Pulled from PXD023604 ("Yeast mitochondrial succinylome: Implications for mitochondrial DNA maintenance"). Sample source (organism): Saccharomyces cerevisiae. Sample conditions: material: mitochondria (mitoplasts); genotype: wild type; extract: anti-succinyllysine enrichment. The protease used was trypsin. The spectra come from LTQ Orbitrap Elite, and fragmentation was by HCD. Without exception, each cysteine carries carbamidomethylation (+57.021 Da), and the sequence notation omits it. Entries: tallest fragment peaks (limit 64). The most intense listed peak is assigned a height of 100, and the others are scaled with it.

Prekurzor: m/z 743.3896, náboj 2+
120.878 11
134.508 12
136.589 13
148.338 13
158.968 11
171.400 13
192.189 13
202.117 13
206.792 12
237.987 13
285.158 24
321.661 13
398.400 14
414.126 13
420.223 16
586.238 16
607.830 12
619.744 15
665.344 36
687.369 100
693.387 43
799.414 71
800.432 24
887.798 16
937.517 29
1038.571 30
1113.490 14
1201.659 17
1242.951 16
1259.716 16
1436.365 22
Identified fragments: 687.369 y5 | 937.517 y7 +HI | 1038.571 y8 +T | 665.344 y10++ +QY | 285.158 b3 +GVQ | 799.414 b7
Top candidate: GVQYTHIPSK[Succinyl]QK
Reliability: speculative
Competing matches: GVQYTHIPSKQK[Succinyl] [speculative]
The site of the modification is ambiguous.